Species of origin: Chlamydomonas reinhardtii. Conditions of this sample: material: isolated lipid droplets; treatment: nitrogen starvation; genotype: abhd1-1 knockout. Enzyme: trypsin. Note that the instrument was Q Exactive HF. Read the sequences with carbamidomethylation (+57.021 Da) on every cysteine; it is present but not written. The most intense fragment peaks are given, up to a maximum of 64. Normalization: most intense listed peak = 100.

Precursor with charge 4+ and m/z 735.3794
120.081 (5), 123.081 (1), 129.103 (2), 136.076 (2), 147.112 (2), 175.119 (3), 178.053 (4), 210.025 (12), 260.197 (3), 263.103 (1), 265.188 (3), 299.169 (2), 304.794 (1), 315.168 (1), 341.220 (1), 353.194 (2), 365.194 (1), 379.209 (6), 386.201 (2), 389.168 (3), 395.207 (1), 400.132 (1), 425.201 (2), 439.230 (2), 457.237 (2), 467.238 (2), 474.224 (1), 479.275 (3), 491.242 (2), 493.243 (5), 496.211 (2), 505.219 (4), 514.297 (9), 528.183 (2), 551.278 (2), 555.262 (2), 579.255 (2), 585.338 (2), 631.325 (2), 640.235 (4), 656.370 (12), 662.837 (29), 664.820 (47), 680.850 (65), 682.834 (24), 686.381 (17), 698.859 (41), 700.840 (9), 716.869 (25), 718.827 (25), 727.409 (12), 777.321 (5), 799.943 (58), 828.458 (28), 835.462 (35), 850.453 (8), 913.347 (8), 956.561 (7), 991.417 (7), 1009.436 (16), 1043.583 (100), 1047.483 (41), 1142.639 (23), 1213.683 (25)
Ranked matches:
- EEKNFM[+15.9949]VDFLAGGLSAAVSKTAAAPIER (confidence 99%)
Calculated monoisotopic mass: 2937.4906 Da
Precursor error: -0.7 ppm
Backbone bonds with an ion: 14 of 27
Organism: Chlamydomonas reinhardtii
Observed mass: 2937.488 Da
Peaks accounted for:
120.081 5 imm F
123.081 1 ?
129.103 2 ?
136.076 2 ?
147.112 2 ?
175.119 3 y1
178.053 4 ?
210.025 12 ?
260.197 3 ?
263.103 1 int DF
265.188 3 ?
299.169 2 int LAGG
304.794 1 ?
315.168 1 int GGLS
341.220 1 ?
353.194 2 ?
365.194 1 ?
379.209 6 ?
386.201 2 ?
389.168 3 b6-18^2+
395.207 1 ?
400.132 1 ?
425.201 2 ?
439.230 2 ?
457.237 2 ?
467.238 2 ?
474.224 1 ?
479.275 3 ?
491.242 2 ?
493.243 5 ?
496.211 2 b8-18^2+
505.219 4 b8^2+
514.297 9 y4
528.183 2 ?
551.278 2 ?
555.262 2 ?
579.255 2 ?
585.338 2 y5
631.325 2 ?
640.235 4 ?
656.370 12 y6
662.837 29 ?
664.820 47 ?
680.850 65 ?
682.834 24 ?
686.381 17 y14^2+
698.859 41 ?
700.840 9 ?
716.869 25 ?
718.827 25 b13-18^2+
727.409 12 y7
777.321 5 b6-18
799.943 58 y17^2+
828.458 28 y8
835.462 35 y18^2+
850.453 8 ?
913.347 8 ?
956.561 7 y9
991.417 7 b8-18
1009.436 16 b8
1043.583 100 y10
1047.483 41 ?
1142.639 23 y11
1213.683 25 y12